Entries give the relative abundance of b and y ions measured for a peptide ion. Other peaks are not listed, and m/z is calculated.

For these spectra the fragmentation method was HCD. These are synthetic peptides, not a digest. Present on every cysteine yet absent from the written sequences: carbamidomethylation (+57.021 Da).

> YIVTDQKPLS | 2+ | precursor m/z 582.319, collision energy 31
```text
106.050;3.0 (y1)
219.134;2.0 (y2)
277.155;100.0 (b2)
316.187;15.0 (y3)
376.223;11.0 (b3)
394.711;4.0 (y7²⁺)
444.282;17.0 (y4)
477.271;3.0 (b4)
687.367;21.0 (y6)
788.415;62.0 (y7)
887.483;78.0 (y8)
1000.567;6.0 (y9)
```

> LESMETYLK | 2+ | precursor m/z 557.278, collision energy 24
```text
147.113;3.0 (y1)
243.134;46.0 (b2)
260.197;2.0 (y2)
330.166;5.0 (b3)
423.260;2.0 (y3)
436.215;2.0 (y7²⁺)
524.308;4.0 (y4)
653.350;7.0 (y5)
784.391;8.0 (y6)
871.423;100.0 (y7)
1000.466;17.0 (y8)
```

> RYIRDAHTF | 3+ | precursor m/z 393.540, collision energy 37
```text
166.086;26.0 (y1)
267.134;7.0 (y2)
295.182;6.0 (b4²⁺)
320.172;9.0 (b2)
352.696;100.0 (b5²⁺)
388.214;22.0 (b6²⁺)
433.256;7.0 (b3)
456.744;15.0 (b7²⁺)
704.384;2.0 (b5)
775.421;7.0 (b6)
```

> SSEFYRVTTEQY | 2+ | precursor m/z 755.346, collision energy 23
```text
175.071;12.0 (b2)
182.081;25.0 (y1)
304.114;20.0 (b3)
310.140;56.0 (y2)
439.182;10.0 (y3)
451.182;14.0 (b4)
485.735;3.0 (b8²⁺)
536.259;3.0 (b9²⁺)
540.230;17.0 (y4)
600.780;25.0 (b10²⁺)
603.793;1.0 (y9²⁺)
614.246;5.0 (b5)
641.278;11.0 (y5)
664.810;44.0 (b11²⁺)
668.314;3.0 (y10²⁺)
740.346;6.0 (y6)
770.347;25.0 (b6)
869.415;40.0 (b7)
896.447;18.0 (y7)
970.463;69.0 (b8)
1059.510;23.0 (y8)
1071.510;47.0 (b9)
1200.553;100.0 (b10)
1206.579;19.0 (y9)
1328.612;26.0 (b11)
1335.622;5.0 (y10)
```

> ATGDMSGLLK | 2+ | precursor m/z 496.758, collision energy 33
```text
147.113;13.0 (y1)
173.092;33.0 (b2)
260.197;17.0 (y2)
345.140;3.0 (b4)
373.281;5.0 (y3)
430.302;14.0 (y4)
461.239;3.0 (y9²⁺)
517.334;28.0 (y5)
648.375;34.0 (y6)
763.402;24.0 (y7)
820.423;100.0 (y8)
921.471;12.0 (y9)
```

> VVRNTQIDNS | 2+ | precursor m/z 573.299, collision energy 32
```text
106.050;3.0 (y1)
199.144;7.0 (b2)
220.093;16.0 (y2)
349.701;13.0 (b6²⁺)
355.245;9.0 (b3)
463.756;5.0 (b8²⁺)
469.288;6.0 (b4)
570.336;16.0 (b5)
698.394;100.0 (b6)
811.478;39.0 (b7)
926.505;63.0 (b8)
947.454;6.0 (y8)
```

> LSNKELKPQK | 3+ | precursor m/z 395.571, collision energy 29
```text
147.113;24.0 (y1)
186.616;9.0 (y3²⁺)
201.123;23.0 (b2)
275.171;6.0 (y2)
307.205;10.0 (y5²⁺)
343.198;3.0 (b6²⁺)
372.224;100.0 (y3)
435.774;13.0 (y7²⁺)
443.261;7.0 (b4)
492.795;61.0 (y8²⁺)
500.319;24.0 (y4)
572.304;21.0 (b5)
613.403;19.0 (y5)
685.388;10.0 (b6)
742.446;41.0 (y6)
870.541;3.0 (y7)
```

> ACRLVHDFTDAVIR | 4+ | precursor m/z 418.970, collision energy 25
```text
144.605;1.0 (y2²⁺)
175.119;12.0 (y1)
194.139;6.0 (y3²⁺)
229.658;2.0 (y4²⁺)
288.203;86.0 (y2)
358.517;3.0 (y9³⁺)
369.197;4.0 (b6²⁺)
387.271;40.0 (y3)
405.857;1.0 (b10³⁺)
426.711;19.0 (b7²⁺)
458.309;14.0 (y4)
500.245;17.0 (b8²⁺)
501.260;5.0 (b4)
550.769;12.0 (b9²⁺)
573.336;6.0 (y5)
600.329;7.0 (b5)
608.282;100.0 (b10²⁺)
643.801;36.0 (b11²⁺)
737.388;4.0 (b6)
852.414;2.0 (b7)
```

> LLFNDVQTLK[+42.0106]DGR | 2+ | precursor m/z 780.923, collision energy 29
```text
227.175;48.0 (b2)
232.140;38.0 (y2)
347.167;26.0 (y3)
374.244;10.0 (b3)
517.273;30.0 (y4)
630.357;14.0 (y5)
667.839;26.0 (y11²⁺)
731.405;61.0 (y6)
859.463;100.0 (y7)
958.532;76.0 (y8)
1073.559;46.0 (y9)
1187.601;63.0 (y10)
1334.670;36.0 (y11)
```

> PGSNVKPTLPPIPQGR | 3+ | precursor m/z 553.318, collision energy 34
```text
155.081;7.0 (b2)
175.119;8.0 (y1)
229.130;8.0 (y4²⁺)
232.140;2.0 (y2)
242.114;4.0 (b3)
334.198;8.0 (y6²⁺)
340.690;5.0 (b7²⁺)
356.156;12.0 (b4)
360.199;2.0 (y3)
382.724;100.0 (y7²⁺)
447.756;2.0 (b9²⁺)
455.225;21.0 (b5)
457.252;78.0 (y4)
496.282;5.0 (b10²⁺)
544.809;4.0 (b11²⁺)
570.336;11.0 (y5)
583.320;12.0 (b6)
667.389;84.0 (y6)
680.373;21.0 (b7)
764.441;56.0 (y7)
780.946;2.0 (y15²⁺)
781.420;4.0 (b8)
894.504;18.0 (b9)
978.573;1.0 (y9)
991.557;1.0 (b10)
1075.626;8.0 (y10)
```

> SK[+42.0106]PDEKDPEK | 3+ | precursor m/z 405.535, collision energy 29
```text
147.113;34.0 (y1)
258.145;73.0 (b2)
276.155;12.0 (y2)
308.669;1.0 (y5²⁺)
355.198;3.0 (b3)
364.185;28.0 (b6²⁺)
373.208;100.0 (y3)
430.703;5.0 (y7²⁺)
470.225;23.0 (b4)
479.230;81.0 (y8²⁺)
488.235;14.0 (y4)
564.283;6.0 (y9²⁺)
599.267;2.0 (b5)
616.330;8.0 (y5)
727.362;2.0 (b6)
745.373;17.0 (y6)
842.389;2.0 (b7)
860.400;25.0 (y7)
```